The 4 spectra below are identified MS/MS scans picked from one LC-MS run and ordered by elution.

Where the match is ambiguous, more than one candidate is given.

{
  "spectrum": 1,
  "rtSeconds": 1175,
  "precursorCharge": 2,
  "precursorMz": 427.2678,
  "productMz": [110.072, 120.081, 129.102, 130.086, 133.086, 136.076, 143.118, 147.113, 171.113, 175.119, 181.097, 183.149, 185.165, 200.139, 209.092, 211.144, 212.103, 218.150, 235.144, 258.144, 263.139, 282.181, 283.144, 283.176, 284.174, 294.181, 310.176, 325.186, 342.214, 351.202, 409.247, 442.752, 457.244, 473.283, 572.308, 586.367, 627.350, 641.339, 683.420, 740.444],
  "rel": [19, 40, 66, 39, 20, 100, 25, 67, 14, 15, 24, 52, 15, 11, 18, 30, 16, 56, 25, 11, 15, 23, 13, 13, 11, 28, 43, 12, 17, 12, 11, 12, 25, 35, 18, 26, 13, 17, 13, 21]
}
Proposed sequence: LGPLQVAR - 99%
Calculated mass: 852.5181 Da; Backbone bonds with an ion: 5 of 7; Neutral mass: 852.521 Da
What each peak is: y1 = 175.12; y4 = 473.28; y5 = 586.37; y6 = 683.42; y6(2+) = 342.21; y7 = 740.44; b2 = 171.11; a2 = 143.12

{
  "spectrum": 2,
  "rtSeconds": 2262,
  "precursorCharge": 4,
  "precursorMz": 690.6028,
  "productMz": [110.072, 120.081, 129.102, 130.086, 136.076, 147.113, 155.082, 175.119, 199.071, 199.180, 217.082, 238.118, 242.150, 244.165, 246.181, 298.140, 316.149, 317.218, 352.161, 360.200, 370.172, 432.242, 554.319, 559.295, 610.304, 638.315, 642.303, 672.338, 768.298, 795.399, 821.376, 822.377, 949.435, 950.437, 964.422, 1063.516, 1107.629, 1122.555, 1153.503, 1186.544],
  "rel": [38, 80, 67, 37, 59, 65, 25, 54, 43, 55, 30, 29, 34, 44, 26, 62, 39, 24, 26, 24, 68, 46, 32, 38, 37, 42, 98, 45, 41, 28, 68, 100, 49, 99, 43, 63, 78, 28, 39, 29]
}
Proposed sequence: RKPADLQNLAPGTNPPFM[Oxidation]TFDGEVK - 90%
Calculated mass: 2758.3749 Da; Backbone bonds with an ion: 6 of 24; Neutral mass: 2758.382 Da
What each peak is: y1 = 147.11; y2 = 246.18; y4 = 432.24; y10 = 1186.54; y11(2+) = 642.30; b10 = 1107.63; b10(2+) = 554.32; y1-H2O = 129.10; y1-NH3 = 130.09; y11-CH4SO(2+) = 610.30; int PGTN = 370.17; imm. F = 120.08

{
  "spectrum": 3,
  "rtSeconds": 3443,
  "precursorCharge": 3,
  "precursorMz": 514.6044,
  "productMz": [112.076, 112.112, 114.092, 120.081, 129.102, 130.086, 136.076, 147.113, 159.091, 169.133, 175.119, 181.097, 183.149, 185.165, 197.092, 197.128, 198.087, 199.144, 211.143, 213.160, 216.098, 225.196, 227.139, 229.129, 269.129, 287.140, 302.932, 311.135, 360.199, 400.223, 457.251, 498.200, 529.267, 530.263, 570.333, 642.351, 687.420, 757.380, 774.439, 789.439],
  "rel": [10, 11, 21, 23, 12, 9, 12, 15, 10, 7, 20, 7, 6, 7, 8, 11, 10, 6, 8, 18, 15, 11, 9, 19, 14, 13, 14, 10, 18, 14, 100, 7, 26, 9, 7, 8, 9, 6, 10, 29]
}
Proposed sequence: [Acetyl]-PFLELDTNLPANR - 99%
Calculated mass: 1540.7886 Da; Backbone bonds with an ion: 9 of 12; Neutral mass: 1540.791 Da
What each peak is: y1 = 175.12; y3 = 360.20; y4 = 457.25; y4(2+) = 229.13; y5 = 570.33; b2 = 287.14; b3 = 400.22; b4 = 529.27; b5 = 642.35; b6 = 757.38; b2-H2O = 269.13; a1 = 112.08; int LP-CO = 183.15; int TN-H2O = 198.09; int LP = 211.14; int TN = 216.10; imm. F = 120.08

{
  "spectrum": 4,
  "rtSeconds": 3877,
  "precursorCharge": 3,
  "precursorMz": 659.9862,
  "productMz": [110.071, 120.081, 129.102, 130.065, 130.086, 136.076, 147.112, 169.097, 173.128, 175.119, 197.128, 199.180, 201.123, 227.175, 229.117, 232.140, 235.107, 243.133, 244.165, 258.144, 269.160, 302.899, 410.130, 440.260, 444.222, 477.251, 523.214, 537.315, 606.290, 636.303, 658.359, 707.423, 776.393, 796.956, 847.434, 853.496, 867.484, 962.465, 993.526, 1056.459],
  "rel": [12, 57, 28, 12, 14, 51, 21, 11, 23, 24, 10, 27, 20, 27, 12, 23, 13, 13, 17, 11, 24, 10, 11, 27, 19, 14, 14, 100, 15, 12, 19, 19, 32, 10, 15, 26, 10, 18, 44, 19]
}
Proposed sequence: TSLPAWSAAMDAGLEAMQK - 90%
Calculated mass: 1976.9336 Da; Backbone bonds with an ion: 6 of 18; Neutral mass: 1976.937 Da
What each peak is: y1 = 147.11; y4 = 477.25; y5 = 606.29; y7 = 776.39; y8 = 847.43; y9 = 962.47; y1-H2O = 129.10; y1-NH3 = 130.09; y2-NH3 = 258.14

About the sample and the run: The specimen is from Homo sapiens. Tissue or cells lysed in urea/thiourea/CHAPS buffer, sequential ultrafiltration (30, 10, 3 kDa); 3–10 kDa and <3 kDa fractions trypsin digested; nano C18 LC, data-dependent MS/MS on Orbitrap, Mascot search against ORF library. Conditions of this sample: extract: 3-10 kDa ultrafiltration fraction. The peptides come from proteins digested with trypsin. The measurements used Orbitrap Fusion Lumos as the mass spectrometer and HCD for fragmentation.